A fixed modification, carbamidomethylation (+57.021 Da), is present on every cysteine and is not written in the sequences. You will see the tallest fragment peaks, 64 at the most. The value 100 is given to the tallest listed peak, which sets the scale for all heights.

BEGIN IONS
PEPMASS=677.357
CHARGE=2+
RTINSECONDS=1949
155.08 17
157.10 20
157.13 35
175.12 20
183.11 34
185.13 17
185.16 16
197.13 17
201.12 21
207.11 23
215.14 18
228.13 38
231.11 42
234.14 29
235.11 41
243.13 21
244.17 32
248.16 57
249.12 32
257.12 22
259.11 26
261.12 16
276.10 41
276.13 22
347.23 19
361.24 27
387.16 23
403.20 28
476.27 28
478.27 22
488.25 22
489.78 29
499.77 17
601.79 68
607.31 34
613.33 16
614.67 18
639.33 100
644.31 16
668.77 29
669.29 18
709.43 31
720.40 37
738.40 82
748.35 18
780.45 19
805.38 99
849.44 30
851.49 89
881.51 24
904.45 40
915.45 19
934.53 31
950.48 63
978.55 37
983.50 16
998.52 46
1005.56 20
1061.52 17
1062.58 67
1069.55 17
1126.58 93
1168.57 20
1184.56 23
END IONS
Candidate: GAVGAM(ox)LVYDITK
Confidence in the match: 0.70
Other possibilities: GAVGAM(ox)LVYDLTK - 0.30
The sequence fits with Ile and with Leu.
Fragment annotation, taking the likeliest candidate: {"b_3": 228.13, "y_2": 248.16, "internal GAM(ox)": 276.10, "y_3": 361.24, "y_4": 476.27, "y_8(2+)": 499.77, "y_11(2+)": 613.33, "y_5": 639.33, "y_6-H2O": 720.40, "y_6": 738.40, "y_7": 851.49, "y_8-CH4SO": 934.53, "y_8": 998.52, "y_9-CH4SO": 1005.56, "y_10-CH4SO": 1062.58, "y_9": 1069.55, "y_10": 1126.58}
Probably mixed in: EFQTEIEMLSK (2+, m/z 677.83): y_2 234.14, y_3 347.23, y_4 478.27, y_5 607.31, b_6 748.35, y_7 849.44, y_8 950.48

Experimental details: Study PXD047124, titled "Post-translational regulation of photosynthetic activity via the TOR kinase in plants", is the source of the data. Organism of origin: Nicotiana benthamiana. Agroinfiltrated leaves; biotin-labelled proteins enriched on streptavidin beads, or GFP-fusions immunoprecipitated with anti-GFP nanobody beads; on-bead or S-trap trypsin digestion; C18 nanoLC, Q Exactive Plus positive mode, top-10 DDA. Sample conditions: material: leaf; treatment: biotin labelling; extract: streptavidin enrichment of biotinylated proteins. Proteolysis was carried out with trypsin. Frag. method: HCD.